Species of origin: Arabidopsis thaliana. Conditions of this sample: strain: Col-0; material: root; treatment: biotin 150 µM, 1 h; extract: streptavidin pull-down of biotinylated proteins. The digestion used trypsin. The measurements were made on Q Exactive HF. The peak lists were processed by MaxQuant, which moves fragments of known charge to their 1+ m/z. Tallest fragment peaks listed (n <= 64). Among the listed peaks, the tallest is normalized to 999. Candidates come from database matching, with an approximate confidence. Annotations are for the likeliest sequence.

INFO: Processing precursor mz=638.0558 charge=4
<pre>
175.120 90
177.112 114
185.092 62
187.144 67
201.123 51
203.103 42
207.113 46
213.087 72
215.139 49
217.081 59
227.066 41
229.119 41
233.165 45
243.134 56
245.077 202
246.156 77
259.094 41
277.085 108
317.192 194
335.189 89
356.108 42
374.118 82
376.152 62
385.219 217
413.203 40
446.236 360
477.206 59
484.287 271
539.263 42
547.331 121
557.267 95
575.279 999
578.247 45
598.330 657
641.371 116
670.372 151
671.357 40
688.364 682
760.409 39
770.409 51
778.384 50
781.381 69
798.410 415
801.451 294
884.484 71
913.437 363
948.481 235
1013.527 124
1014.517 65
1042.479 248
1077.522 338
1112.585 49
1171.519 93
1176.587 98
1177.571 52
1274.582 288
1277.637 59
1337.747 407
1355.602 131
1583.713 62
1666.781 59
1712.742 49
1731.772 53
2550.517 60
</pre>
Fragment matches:
y1	175.120
internal TT-H2O	185.092
internal TV	201.123
internal TT	203.103
internal LE-CO	215.139
internal ED-CO	217.081
internal ED-H2O	227.066
internal VE	229.119
internal LE	243.134
internal ED	245.077
y2	246.156
internal EE	259.094
internal EM(ox)	277.085
y3	317.192
b6^2+	335.189
internal EDE-H2O	356.108
internal EDE	374.118
internal VEM(ox)	376.152
b3	385.219
y4	446.236
b4	484.287
y9^2+	539.263
y5-H2O	557.267
y5	575.279
b5	598.330
y6	688.364
b7-NH3	781.381
b7	798.410
y7	801.451
y8-CH4SO	884.484
b8	913.437
y8	948.481
y9-CH4SO	1013.527
b9	1042.479
y9	1077.522
b10	1171.519
y10	1176.587
y11	1277.637
b12-H2O	1355.602
b14-H2O	1583.713
First choice: RVEVNAEDEETTVEM(ox)ILEEAAR
Chance of being right: 99%
Error: -0.9 ppm; Cleavages seen: 19 of 21; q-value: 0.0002